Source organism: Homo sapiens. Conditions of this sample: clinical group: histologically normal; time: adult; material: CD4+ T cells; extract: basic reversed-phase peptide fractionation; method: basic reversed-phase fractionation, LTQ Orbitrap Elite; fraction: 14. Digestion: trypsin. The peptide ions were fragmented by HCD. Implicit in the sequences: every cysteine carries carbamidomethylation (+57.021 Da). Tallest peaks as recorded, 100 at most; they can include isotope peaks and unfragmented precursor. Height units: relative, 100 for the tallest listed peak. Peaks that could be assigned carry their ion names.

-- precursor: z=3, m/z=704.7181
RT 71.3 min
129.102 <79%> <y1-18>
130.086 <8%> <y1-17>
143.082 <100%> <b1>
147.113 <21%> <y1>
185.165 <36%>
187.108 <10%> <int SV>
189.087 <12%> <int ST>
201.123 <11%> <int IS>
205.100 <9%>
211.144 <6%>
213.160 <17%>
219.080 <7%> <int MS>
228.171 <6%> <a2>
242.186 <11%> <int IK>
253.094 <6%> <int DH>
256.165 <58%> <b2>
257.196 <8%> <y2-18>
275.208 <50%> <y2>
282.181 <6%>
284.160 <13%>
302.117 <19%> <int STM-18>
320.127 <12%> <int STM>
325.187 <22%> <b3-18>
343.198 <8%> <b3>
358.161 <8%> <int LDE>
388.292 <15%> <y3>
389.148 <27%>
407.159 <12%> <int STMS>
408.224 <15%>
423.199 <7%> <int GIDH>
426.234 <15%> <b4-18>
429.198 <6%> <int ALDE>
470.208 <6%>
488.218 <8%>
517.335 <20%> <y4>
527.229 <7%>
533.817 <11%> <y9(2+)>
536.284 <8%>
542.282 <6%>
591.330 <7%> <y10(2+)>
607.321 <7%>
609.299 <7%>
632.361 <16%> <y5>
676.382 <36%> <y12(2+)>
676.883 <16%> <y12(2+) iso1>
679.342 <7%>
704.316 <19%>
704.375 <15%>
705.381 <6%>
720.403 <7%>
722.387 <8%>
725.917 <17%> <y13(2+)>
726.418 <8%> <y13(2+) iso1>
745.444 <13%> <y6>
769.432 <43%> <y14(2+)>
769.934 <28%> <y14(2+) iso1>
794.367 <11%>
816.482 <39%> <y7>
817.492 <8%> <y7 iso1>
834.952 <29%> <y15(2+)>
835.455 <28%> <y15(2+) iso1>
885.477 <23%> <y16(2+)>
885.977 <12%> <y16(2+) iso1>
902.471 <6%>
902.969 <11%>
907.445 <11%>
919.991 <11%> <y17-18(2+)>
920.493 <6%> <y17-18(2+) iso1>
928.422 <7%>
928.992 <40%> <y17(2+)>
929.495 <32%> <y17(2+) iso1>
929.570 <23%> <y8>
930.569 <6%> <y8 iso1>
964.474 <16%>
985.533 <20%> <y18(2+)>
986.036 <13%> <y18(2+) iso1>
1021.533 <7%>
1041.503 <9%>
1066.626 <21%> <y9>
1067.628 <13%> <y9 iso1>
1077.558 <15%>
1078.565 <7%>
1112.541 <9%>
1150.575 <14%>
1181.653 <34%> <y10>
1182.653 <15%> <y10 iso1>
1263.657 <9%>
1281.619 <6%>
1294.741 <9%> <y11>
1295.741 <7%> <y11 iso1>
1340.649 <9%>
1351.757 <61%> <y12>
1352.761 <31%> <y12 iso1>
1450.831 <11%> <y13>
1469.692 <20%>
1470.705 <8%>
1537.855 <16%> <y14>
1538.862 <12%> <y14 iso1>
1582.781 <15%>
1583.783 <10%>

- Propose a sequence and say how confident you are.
  1) [Carbamyl]-VISTMSVGIDHLALDEIKK (very high)

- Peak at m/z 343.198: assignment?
  m/z 343.198 is identified as b3, representing the first 3 residues (VIS), charge 1+.

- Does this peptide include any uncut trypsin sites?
  Cleavage was missed after K18, for a total of 1.

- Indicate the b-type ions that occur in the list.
  b1, b2 and b3.

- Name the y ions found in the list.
  y1, y2, y3, y4, y5, y6, y7, y8, y9, y10, y11, y12, y13, y14, y15, y16, y17 and y18.